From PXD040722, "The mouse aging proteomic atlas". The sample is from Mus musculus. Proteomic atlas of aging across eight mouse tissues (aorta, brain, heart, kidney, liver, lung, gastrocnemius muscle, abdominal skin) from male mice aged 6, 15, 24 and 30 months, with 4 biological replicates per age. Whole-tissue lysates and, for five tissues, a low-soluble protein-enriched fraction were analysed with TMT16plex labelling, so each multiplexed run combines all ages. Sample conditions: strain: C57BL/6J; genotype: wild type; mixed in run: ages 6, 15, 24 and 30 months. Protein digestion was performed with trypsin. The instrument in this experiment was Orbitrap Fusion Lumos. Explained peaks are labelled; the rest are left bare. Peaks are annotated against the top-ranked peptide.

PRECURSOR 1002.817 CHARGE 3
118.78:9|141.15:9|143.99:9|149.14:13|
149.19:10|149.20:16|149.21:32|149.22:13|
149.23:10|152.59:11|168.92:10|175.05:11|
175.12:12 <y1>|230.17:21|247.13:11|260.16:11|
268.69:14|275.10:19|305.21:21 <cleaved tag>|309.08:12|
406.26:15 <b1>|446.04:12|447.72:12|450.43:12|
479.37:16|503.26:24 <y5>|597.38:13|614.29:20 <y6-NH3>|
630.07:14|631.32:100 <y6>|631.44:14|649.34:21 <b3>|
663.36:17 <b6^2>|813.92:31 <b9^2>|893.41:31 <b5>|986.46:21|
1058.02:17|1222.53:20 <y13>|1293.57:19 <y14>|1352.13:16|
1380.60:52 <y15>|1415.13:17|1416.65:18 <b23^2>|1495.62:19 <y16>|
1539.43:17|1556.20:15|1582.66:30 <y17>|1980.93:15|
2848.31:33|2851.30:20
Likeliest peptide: [+304.2071]-TENEDK[+304.2071]VSDSASASSGSDQGPSSR 99%
Chemical formula: C107[13C]14H198N32[15N]4O52; Calculated monoisotopic mass: 3005.4307 Da; Bond coverage: 12 of 23; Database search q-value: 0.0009; Source protein: Gamma-tubulin complex component 5 (Tubgcp5, Q8BKN5); Position in protein: 521-544